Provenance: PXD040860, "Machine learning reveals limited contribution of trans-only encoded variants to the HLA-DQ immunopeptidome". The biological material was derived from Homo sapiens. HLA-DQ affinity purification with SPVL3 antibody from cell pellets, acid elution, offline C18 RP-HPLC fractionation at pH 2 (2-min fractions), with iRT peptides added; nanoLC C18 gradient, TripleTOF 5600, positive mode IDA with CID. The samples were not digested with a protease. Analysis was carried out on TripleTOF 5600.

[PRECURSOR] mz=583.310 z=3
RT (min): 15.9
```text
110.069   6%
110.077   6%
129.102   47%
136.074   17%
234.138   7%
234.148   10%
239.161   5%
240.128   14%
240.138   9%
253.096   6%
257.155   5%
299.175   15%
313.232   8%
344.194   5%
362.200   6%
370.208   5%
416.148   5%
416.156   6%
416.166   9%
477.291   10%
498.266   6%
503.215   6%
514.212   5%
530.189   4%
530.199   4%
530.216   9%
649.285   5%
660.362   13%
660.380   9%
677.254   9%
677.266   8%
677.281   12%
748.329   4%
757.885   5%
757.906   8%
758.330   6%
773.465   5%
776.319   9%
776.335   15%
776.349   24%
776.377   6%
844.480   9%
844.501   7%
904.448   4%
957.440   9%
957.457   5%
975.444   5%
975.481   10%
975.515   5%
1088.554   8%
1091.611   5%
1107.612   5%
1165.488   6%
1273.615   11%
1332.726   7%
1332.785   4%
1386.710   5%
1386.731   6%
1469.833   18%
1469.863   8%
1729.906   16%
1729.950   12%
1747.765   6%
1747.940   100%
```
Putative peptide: YDHNFVKAINAIQKS
P(correct): 0.99
Formula: C79H122N22O23
Intensity explained: 32%
Precursor neutral mass: 1746.908 Da
Fragment assignments: y13 = 1469.833, immonium Y = 136.074, b6 = 776.335, internal-AIN = 299.175, y6 = 660.362, b11 = 1273.615, b8 = 975.481, y2 = 234.148, y8 = 844.480, b9 = 1088.554, b5 = 677.266, y3 = 362.200, b6-H2O = 758.330, immonium H = 110.069, b3 = 416.156, internal-AINA = 370.208, b12 = 1386.710, b8-H2O = 957.457, internal-DHNF = 514.212, y7 = 773.465, b13^2+ = 757.885, y3-H2O = 344.194, b4 = 530.199, b7 = 904.448, y12 = 1332.785